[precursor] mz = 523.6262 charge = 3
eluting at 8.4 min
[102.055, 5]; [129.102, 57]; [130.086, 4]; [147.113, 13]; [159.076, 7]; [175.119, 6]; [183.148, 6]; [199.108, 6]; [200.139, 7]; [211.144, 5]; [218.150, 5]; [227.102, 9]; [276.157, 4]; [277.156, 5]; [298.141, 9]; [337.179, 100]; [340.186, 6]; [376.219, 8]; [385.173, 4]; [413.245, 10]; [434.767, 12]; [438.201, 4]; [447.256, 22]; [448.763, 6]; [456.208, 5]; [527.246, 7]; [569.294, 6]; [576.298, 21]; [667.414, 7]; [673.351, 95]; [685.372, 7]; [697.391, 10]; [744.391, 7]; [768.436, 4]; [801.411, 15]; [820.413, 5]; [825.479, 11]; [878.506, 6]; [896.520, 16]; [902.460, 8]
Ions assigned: 337.179 (y7(2+)), 673.351 (y7), 129.102 (y1-18), 447.256 (y5), 576.298 (y6), 896.520 (b9), 801.411 (y9), 147.113 (y1), 825.479 (b8), 413.245 (b8(2+)), 298.141 (int APE), 227.102 (int PE), 376.219 (y4), 902.460 (y10), 744.391 (y8), 200.139 (b2), 527.246 (int PEASAA), 667.414 (b6), 159.076 (int TG), 685.372 (y14(2+)), 448.763 (b9(2+)), 569.294 (int PLETGA), 183.148 (int PL-28), 340.186 (int PLE), 878.506 (b9-18), 199.108 (int PE-28), 218.150 (y2), 456.208 (int PEASA), 211.144 (int PL), 102.055 (imm E), 130.086 (y1-17), 385.173 (int PEAS)
Top candidate: AKKPLETGAPEASAAK [99%]
PTMs: none
Elemental formula: C68H117N19O23
Precursor error: -0.1 ppm
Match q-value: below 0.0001
Protein's organism: Akkermansia muciniphila
Measured neutral mass: 1567.857 Da
Residues the ladder does not order: A1-K2, K3-E6, S13-A14

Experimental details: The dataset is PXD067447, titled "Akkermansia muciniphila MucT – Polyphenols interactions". Sample organism: Akkermansia muciniphila ATCC BAA-835. Experimental condition: strain: MucT (ATCC BAA-835); material: cells; medium: basal medium; treatment: vehicle control; time: 21 h. For digestion, trypsin was used. Instrument and fragmentation method: Orbitrap Exploris 480, HCD.